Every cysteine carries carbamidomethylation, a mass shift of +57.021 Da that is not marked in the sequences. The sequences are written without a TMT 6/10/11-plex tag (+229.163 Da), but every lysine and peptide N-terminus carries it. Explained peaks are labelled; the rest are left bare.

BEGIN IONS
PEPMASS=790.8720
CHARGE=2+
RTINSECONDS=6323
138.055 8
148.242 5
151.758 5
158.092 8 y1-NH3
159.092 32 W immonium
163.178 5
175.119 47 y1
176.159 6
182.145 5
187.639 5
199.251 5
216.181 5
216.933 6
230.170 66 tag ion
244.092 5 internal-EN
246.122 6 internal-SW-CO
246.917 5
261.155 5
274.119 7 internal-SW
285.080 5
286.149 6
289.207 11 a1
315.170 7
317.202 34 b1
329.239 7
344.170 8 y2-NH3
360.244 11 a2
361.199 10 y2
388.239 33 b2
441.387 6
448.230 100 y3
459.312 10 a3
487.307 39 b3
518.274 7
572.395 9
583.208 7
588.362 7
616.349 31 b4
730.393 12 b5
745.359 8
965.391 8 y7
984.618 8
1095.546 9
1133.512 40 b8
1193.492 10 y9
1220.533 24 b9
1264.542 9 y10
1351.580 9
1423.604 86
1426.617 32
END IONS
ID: SAVENCQDSWR (0.99)
Monoisotopic mass: 1579.7252 Da | Precursor error: +2.7 ppm | Bond coverage: 8 of 10 | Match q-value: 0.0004 | Source protein: 6-phosphogluconate dehydrogenase, decarboxylating (PGD, P52209) | Organism: Homo sapiens | Precursor neutral mass: 1579.729 Da | Order not shown by the fragments: C6-D8

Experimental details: Material from Homo sapiens was analysed. Recorded for this sample: material: lung tissue; clinical group: never-smoker lung adenocarcinoma without EGFR or ALK alteration; extract: tryptic peptides, high-pH reversed-phase fraction, global proteome; fraction: 18. Digested with trypsin. Mass spectrometer Q Exactive, fragmentation HCD.